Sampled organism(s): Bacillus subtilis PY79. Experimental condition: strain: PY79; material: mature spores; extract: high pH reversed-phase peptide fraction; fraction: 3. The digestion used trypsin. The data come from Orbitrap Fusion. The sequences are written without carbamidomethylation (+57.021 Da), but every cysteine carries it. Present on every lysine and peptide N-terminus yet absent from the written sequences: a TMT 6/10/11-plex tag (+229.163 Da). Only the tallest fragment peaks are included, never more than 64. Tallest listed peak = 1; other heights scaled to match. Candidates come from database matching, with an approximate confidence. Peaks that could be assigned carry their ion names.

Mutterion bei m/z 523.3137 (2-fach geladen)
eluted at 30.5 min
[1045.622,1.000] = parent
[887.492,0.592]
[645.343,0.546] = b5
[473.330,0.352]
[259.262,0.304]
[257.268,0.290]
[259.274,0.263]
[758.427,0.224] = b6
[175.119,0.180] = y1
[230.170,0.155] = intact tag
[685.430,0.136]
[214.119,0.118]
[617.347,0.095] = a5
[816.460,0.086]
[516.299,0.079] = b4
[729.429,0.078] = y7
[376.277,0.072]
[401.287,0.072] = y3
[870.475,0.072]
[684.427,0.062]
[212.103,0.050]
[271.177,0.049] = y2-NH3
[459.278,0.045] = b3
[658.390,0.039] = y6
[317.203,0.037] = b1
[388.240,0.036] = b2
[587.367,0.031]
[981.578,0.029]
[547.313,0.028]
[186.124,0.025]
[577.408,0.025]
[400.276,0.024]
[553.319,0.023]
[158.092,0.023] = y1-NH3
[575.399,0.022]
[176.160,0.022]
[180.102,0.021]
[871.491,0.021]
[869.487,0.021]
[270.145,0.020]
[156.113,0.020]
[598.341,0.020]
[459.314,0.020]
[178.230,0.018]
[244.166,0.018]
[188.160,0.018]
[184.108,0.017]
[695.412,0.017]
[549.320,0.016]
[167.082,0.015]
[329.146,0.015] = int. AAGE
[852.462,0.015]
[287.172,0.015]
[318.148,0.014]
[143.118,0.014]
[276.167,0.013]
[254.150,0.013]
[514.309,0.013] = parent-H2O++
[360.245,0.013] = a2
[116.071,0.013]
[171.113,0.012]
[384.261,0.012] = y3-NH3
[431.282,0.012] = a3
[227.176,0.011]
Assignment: SAAGEIIR
Confidence in the match: confident
Mods: only the fixed ones | Elemental formula: C42[13C]4H81N12[15N]O14 | Calculated mass: 1044.6130 Da | Explained intensity: 47% | Cleavages seen: 7 of 7 | Neutral mass: 1044.613 Da | Order not shown by the fragments: none